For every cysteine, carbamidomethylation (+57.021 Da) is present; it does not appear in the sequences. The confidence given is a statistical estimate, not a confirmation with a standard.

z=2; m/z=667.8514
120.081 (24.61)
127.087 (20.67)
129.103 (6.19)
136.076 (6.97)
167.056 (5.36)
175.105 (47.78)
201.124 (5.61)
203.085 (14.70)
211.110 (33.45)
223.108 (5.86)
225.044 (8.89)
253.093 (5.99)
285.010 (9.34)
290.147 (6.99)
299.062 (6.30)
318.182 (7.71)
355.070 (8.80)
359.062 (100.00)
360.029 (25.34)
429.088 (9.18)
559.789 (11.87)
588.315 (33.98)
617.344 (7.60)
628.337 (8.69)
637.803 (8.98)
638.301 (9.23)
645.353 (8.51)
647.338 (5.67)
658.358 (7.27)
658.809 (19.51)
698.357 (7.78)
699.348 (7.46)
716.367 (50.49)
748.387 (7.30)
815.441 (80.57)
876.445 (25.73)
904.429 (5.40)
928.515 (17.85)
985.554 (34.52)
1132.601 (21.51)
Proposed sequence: AMFGIVQGGDIAR (very strong)
Modifications: none
Chemical formula: C58H95N17O17S
Calculated monoisotopic mass: 1333.6813 Da
Matched intensity: 41%
Order taken from the database: A1-M2, G8-R13
Peak identities: 120.08 is immonium F, 203.09 is b2+, 318.18 is FGI internal, 588.32 is y6+, 698.36 is y7-H2O+, 699.35 is y7-NH3+, 716.37 is y7+, 815.44 is y8+, 928.52 is y9+, 985.55 is y10+, 1132.60 is y11+

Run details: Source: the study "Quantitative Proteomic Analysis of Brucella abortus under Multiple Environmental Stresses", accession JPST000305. The specimen is from Brucella abortus. Recorded for this sample: strain: 104-M; material: cells. The sample was digested using trypsin. Acquisition was done on Q Exactive.